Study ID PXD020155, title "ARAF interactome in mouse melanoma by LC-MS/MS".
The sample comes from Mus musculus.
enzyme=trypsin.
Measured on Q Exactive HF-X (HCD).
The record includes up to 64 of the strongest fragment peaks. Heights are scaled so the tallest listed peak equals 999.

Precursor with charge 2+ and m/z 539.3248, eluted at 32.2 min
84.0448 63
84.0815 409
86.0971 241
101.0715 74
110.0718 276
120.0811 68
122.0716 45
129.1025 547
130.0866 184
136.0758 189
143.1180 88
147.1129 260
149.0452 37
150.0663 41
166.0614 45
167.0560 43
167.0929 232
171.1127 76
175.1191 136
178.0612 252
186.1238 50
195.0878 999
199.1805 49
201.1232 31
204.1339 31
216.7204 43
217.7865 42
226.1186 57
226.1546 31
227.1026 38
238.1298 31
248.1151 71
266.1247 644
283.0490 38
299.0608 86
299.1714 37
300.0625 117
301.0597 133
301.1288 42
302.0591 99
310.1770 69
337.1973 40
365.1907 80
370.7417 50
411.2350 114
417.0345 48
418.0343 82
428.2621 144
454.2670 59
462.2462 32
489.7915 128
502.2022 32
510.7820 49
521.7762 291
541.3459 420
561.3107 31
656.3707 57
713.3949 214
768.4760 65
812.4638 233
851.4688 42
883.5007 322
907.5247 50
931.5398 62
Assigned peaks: 147.1129 -> y1 +K; 310.1770 -> y2 +Y; 907.5247 -> y7; 454.2670 -> y7(2+); 489.7915 -> y8(2+) +A; 171.1127 -> b2 +VA; 299.1714 -> b3 +Q; 768.4760 -> b7; 931.5398 -> b8 +Y; 129.1025 -> y1-18; 130.0866 -> y1-17; 143.1180 -> a2; 84.0448 -> imm Q-17; 84.0815 -> imm K-17; 86.0971 -> imm L/I; 101.0715 -> imm Q; 136.0758 -> imm Y
Candidate: VAQLRSLYK 99%
Modified residues: none
Calculated mass: 1076.6342 Da
Error: +0.8 ppm
From protein: pre-rRNA 2'-O-ribose RNA methyltransferase FTSJ3 (Ftsj3, Q9DBE9)
Position in protein: 770-778
Species: Mus musculus